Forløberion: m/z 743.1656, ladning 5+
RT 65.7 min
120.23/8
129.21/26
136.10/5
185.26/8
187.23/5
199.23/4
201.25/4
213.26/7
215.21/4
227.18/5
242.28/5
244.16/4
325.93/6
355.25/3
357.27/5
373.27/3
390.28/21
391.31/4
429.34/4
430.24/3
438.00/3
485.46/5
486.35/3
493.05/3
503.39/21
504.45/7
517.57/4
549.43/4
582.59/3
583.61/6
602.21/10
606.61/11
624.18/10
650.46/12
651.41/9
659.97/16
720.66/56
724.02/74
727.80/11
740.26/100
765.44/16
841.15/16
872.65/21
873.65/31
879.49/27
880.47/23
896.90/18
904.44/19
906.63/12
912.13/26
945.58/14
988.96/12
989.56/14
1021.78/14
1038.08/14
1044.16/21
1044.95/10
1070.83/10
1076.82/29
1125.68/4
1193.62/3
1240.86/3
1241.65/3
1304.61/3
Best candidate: KDIKPEYQYMPRPGLRPAPNS(+79.97)VDVDDFINTR
Est. probability: 0.80
Observed mass: 3710.792 Da
Annotated peaks:
120.23 → immonium F
136.10 → immonium Y
227.18 → b2-NH3
244.16 → b2
325.93 → y5 2+
357.27 → b3
373.27 → y3-NH3
390.28 → y3
391.31 → y3 M+1
438.00 → b7 2+
485.46 → b4
503.39 → y4
504.45 → y4 M+1
606.61 → b15 3+
650.46 → y5
724.02 → p-H3PO4 5+
765.44 → y6
873.65 → b22 3+
879.49 → b23-H3PO4 3+
880.47 → y7
904.44 → y23 3+
1021.78 → b26 3+
1044.16 → y27-H3PO4 3+ or y26 3+
1076.82 → y27 3+
1193.62 → y10

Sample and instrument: Sample from Mus musculus. Experimental condition: strain: Swiss; material: brain synaptic membrane fraction; time: postnatal day 15. Digest: trypsin. Fragmentation by HCD; spectra measured on Orbitrap Fusion. Fragment tolerance: 0.5 m/z.